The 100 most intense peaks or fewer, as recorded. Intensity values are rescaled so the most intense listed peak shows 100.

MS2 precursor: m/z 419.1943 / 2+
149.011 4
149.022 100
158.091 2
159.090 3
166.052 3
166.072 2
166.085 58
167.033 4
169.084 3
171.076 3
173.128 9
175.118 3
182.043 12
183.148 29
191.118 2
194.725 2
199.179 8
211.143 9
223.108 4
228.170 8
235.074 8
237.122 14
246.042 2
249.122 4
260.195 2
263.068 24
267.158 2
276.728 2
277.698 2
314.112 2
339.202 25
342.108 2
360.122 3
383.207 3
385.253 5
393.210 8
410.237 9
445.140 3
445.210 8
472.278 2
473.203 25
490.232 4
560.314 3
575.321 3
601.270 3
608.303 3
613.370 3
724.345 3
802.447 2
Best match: DM[+15.9949]PIQAF
Match confidence: 98%
Close rivals: n/a
Mods: oxidation on M2; Elemental formula: C37H56N8O12S; Bonds covered: 5 of 6; Species: Bos taurus; Neutral mass: 836.374 Da; Cleavage: one end was not made by the enzyme
Labelled peaks: 166.085 -> y1 | 473.203 -> b4 | 339.202 -> int(PIQ) | 263.068 -> b2 | 237.122 -> y2 | 410.237 -> int(PIQA) | 235.074 -> a2 | 445.210 -> a4 | 601.270 -> b5 | 360.122 -> b3 | 608.303 -> b6-64 | 575.321 -> y5 | 342.108 -> b3-18

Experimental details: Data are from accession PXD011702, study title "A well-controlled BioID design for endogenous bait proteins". Derived from Homo sapiens. The sample: strain: HCT116; material: cells; treatment: doxorubicin and biotin; dose: doxorubicin 1 µM; biotin 50 µM; time: 24 h; medium: McCoy's 5A with dialyzed FBS; extract: streptavidin enrichment of biotinylated proteins. Protein cleavage by trypsin. For these measurements the instrument was Q Exactive. The peak lists were processed by MaxQuant, which moves fragments of known charge to their 1+ m/z.